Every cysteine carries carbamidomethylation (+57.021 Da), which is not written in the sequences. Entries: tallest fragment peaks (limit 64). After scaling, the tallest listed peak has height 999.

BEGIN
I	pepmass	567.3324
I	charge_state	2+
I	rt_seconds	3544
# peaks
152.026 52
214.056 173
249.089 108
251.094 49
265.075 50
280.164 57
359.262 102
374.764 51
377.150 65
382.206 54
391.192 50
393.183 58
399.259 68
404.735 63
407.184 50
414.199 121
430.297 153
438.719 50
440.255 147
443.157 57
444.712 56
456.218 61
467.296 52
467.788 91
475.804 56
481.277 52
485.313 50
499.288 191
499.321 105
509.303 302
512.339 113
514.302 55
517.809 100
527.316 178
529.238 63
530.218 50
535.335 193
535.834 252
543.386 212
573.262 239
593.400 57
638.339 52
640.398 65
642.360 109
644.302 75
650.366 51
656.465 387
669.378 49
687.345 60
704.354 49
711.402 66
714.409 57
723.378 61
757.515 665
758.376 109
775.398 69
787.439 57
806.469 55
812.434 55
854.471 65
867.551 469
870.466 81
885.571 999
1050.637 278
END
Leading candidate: TM[Oxidation]QTLLALVK
Posterior probability: 99%
Modifications: oxidation on M2
Explained intensity: 50%
Measured neutral mass: 1132.650 Da
Explained peaks: b2+ (249.089), y3+ (359.262), b3+ (377.150), int(TLLA) (399.259), b4-CH4SO+ (414.199), y4+ (430.297), y5+ (543.386), b5-H2O+ (573.262), y6+ (656.465), b6-NH3+ (687.345), b6+ (704.354), b7-CH4SO+ (711.402), y7+ (757.515), b7-NH3+ (758.376), b7+ (775.398), y8-H2O+ (867.551), b8-H2O+ (870.466), y8+ (885.571)

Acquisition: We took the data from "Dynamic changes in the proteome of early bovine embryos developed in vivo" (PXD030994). Source organism: Bos taurus. Sample details: strain: Holstein (donor dams); material: pooled embryos; setting: developed in vivo; time: blastocyst. Proteins were proteolysed with trypsin. MS/MS acquired on timsTOF Pro.